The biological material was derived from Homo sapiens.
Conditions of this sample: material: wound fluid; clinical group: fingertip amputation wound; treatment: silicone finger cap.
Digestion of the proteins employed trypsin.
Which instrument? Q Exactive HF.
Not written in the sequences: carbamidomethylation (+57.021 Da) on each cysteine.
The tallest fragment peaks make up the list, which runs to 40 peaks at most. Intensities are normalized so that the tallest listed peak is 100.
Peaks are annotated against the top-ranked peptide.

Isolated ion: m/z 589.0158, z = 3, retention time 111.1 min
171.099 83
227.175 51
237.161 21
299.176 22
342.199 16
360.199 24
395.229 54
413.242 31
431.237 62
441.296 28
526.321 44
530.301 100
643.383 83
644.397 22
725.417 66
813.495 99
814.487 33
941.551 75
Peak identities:
y3+: 360.20
y4+: 431.24
y5+: 530.30
y6+: 643.38
y8+: 813.50
y9+: 941.55
b3+: 342.20
b4+: 413.24
b5+: 526.32
b7+: 725.42
b2-H2O+: 237.16
b4-H2O+: 395.23
a2+: 227.18
Peptide: (ac)-VLSALQAVQGLLVAQGR, fairly high
Mods: acetylation on the N-terminus
Calculated monoisotopic mass: 1764.0258 Da
Mass error: -0.1 ppm
Share of listed intensity explained: 79%
Backbone bonds with an ion: 10 of 16
Protein: Angiotensinogen (AGT, P01019)
Residues whose order the peaks leave open: V1-S3, Q6-A7, G10-L11, Q15-R17